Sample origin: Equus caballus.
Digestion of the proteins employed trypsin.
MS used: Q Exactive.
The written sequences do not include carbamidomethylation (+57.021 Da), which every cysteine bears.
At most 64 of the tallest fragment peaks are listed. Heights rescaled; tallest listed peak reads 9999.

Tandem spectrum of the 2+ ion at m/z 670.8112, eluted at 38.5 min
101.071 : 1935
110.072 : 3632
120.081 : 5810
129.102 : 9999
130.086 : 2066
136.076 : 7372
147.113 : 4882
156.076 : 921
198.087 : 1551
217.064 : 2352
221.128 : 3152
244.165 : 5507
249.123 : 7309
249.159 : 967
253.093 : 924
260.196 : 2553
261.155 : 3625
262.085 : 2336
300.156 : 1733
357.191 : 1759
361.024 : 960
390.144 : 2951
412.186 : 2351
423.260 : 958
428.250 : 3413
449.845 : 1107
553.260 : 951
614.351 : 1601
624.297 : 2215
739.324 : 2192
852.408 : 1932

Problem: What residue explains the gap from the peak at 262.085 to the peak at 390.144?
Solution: The separation is 128.059, consistent with glutamine (Q) at residue mass 128.059.

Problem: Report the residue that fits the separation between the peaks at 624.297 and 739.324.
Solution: Peak-to-peak difference 115.027; matches aspartate (D), residue mass 115.027.

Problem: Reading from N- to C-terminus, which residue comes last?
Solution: Lysine (K).

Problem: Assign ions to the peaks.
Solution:
ion	m/z
y1	147.113
y2	261.155
y4	553.260
y5	624.297
y6	739.324
y7	852.408
b2	262.085
b3	390.144
y1-18	129.102
y1-17	130.086
b2-64	198.087
int LDA	300.156
imm(Q)	101.071
imm(Y)	136.076

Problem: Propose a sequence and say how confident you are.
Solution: M[Oxidation]NQVLDAYENK (confident)

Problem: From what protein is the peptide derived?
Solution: Tryptophan--tRNA ligase, cytoplasmic (WARS1, A0A9L0R368), residues 138 to 148.

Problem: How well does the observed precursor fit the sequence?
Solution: The deviation from the calculated m/z of 670.8112 is 0.0 ppm.

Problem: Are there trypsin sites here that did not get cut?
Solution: None were missed.